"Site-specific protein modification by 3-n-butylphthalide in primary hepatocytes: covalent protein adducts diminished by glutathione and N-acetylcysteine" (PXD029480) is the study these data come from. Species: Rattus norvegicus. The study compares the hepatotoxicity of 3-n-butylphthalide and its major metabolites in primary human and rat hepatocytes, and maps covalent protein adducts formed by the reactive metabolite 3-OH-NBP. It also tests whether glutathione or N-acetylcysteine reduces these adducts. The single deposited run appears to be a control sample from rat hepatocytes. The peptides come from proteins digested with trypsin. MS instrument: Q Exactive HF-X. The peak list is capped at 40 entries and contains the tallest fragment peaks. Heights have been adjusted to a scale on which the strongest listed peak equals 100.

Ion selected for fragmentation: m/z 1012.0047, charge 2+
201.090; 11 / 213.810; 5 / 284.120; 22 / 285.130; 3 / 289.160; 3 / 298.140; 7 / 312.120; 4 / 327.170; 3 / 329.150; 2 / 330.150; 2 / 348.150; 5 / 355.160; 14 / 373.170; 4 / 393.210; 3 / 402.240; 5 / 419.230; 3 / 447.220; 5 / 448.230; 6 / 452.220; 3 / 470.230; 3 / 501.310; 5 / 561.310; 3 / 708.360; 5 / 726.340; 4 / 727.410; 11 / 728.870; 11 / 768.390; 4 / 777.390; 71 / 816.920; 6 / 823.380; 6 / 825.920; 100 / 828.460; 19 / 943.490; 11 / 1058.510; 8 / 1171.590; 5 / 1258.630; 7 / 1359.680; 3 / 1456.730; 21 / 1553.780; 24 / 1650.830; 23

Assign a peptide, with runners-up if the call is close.
1. AETAPPPTSIDDTPEVLNR, 99%

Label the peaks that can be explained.
201.09 is b2, 284.12 is b3-H2O, 289.16 is y2, 355.16 is b4-H2O, 373.17 is b4, 393.21 is int. PPPT, 402.24 is y3, 452.22 is b5-H2O, 470.23 is b5, 501.31 is y4, 727.41 is y6, 728.87 is y13++, 768.39 is y14-H2O++, 777.39 is y14++, 816.92 is y15-H2O++, 825.92 is y15++, 828.46 is y7, 943.49 is y8, 1058.51 is y9, 1171.59 is y10, 1258.63 is y11, 1359.68 is y12, 1456.73 is y13, 1553.78 is y14, 1650.83 is y15